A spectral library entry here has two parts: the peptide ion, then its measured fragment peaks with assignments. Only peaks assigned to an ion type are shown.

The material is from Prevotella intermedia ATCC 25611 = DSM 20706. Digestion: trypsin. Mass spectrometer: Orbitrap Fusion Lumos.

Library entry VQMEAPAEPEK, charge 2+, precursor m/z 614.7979
101.07	0.04 "imm(Q)"
102.05	0.05 "imm(E)"
129.10	0.21 "y1-H2O"
130.09	0.05 "y1-NH3"
141.10	0.04 "int. AP-CO"
147.11	0.14 "y1"
169.10	0.08 "int. AP"
200.14	0.08 "a2"
201.09	0.05 "int. EA"
211.11	0.32 "b2-NH3"
227.10	0.10 "int. EP"
228.13	1.00 "b2"
240.13	0.04 "int. APA"
243.08	0.07 "int. ME-H2O"
260.11	0.04 "int. QM"
261.09	0.14 "int. ME"
298.14	0.19 "int. EAP"
332.13	0.08 "int. MEA"
335.67	0.04 "y6++"
355.20	0.09 "y3-H2O"
359.17	0.08 "b3"
369.18	0.07 "int. EAPA"
373.21	0.95 "y3"
389.15	0.04 "int. QME"
484.24	0.09 "y4-H2O"
502.25	0.04 "y4"
556.26	0.16 "y5-NH3"
573.29	0.05 "y5"
670.34	0.74 "y6"
741.38	0.44 "y7"
852.41	0.07 "y8-H2O"
870.42	0.33 "y8"
1001.46	0.84 "y9"
1112.49	0.12 "y10-NH3"
Est. probability: 0.99

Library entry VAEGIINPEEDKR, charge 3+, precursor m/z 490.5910
102.05	0.04 "imm(E)"
143.12	0.54 "a2"
171.11	0.49 "b2"
173.09	0.06 "int. AE-CO"
175.12	0.12 "y1"
187.07	0.09 "int. EG"
199.11	0.06 "int. PE-CO"
201.09	0.08 "int. AE"
227.10	0.06 "int. PE"
228.13	0.12 "int. IN"
258.11	0.15 "int. AEG"
282.15	0.04 "b3-H2O"
284.20	0.05 "int. GII"
300.16	0.21 "b3"
303.21	0.29 "y2"
371.19	0.08 "int. AEGI"
387.19	0.30 "y6++"
435.70	0.05 "y7-NH3++"
444.21	0.17 "y7++"
471.17	0.05 "int. PEED"
500.76	0.10 "y8++"
547.28	0.09 "y4"
585.81	0.10 "y10++"
650.33	0.05 "y11++"
676.33	0.06 "y5"
685.85	0.09 "y12++"
773.38	1.00 "y6"
870.39	0.16 "y7-NH3"
887.42	0.55 "y7"
1000.51	0.35 "y8"
1170.61	0.05 "y10"
Est. probability: 0.99

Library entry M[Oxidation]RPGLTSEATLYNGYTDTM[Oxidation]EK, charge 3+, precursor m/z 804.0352
129.10	0.18 "y1-H2O"
136.08	1.00 "imm(Y)"
147.11	0.12 "y1"
187.14	0.17 "int. LT-CO"
199.07	0.11 "int. SE-H2O"
215.14	0.11 "int. LT"
217.08	0.14 "int. SE"
276.16	0.12 "y2"
278.11	0.12 "int. YN"
304.14	0.26 "b2"
335.14	0.13 "int. YNG"
359.19	0.12 "y3-CH4SO"
371.19	0.18 "b7-H2O++"
423.19	0.22 "y3"
435.71	0.32 "b8-H2O++"
444.72	0.41 "b8++"
460.24	0.20 "y4-CH4SO"
480.24	0.31 "b9++"
521.75	0.91 "b10-H2O++"
524.24	0.42 "y4"
530.76	0.37 "b10++"
571.30	0.37 "b5"
575.27	0.14 "y5-CH4SO"
578.29	0.17 "b11-H2O++"
639.27	0.36 "y5"
672.35	0.36 "b6"
676.32	0.20 "y6-CH4SO"
740.31	0.68 "y6"
741.37	0.16 "b7-H2O"
759.38	0.32 "b7"
824.43	0.16 "b8-CH4SO"
839.38	0.12 "y7-CH4SO"
888.43	0.54 "b8"
895.46	0.14 "b9-CH4SO"
896.40	0.43 "y8-CH4SO"
903.38	0.26 "y7"
959.46	0.46 "b9"
960.40	0.60 "y8"
996.51	0.20 "b10-CH4SO"
1010.44	0.49 "y9-CH4SO"
1042.50	0.98 "b10-H2O"
1057.42	0.19 "y9-NH3"
1060.51	0.71 "b10"
1074.44	0.54 "y9"
1109.60	0.21 "b11-CH4SO"
1145.60	0.28 "a11"
1173.60	0.36 "b11"
1220.48	0.24 "y10-NH3"
1237.50	0.52 "y10"
Est. probability: 0.99